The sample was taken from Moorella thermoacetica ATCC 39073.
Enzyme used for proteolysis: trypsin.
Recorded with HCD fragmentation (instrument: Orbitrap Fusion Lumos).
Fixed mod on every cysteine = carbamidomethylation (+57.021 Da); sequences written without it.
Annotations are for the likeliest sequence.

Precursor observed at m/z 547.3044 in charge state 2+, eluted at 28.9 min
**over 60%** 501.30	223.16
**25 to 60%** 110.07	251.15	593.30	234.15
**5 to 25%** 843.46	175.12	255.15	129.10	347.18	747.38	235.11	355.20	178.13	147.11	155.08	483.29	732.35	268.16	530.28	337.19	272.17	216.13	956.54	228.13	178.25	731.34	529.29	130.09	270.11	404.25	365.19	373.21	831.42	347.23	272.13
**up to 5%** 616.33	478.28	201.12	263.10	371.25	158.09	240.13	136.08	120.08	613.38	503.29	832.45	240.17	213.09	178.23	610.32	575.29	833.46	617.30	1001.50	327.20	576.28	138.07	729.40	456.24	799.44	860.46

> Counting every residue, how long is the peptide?
Peptide length = 10 residues.

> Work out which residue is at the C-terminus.
Lysine (K).

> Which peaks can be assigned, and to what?
y1 147.11
y2 234.15
y3 347.23
y4 404.25
y5 501.30
y6 616.33
y8 843.46
y9 956.54
b2 251.15
b3 365.19
b4 478.28
b5 593.30
b7 747.38
b8 860.46
y1-H2O 129.10
y1-NH3 130.09
y2-H2O 216.13
y5-H2O 483.29
b3-H2O 347.18
b5-H2O 575.29
a2 223.16
int PG 155.08
int LS 201.12
int DP 213.09
int IN 228.13
int PGL 268.16
int DPG 270.11
int PGLS 355.20
int INLD 456.24
imm(H) 110.07

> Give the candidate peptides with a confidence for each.
HINLDPGLSK
Match confidence: almost certain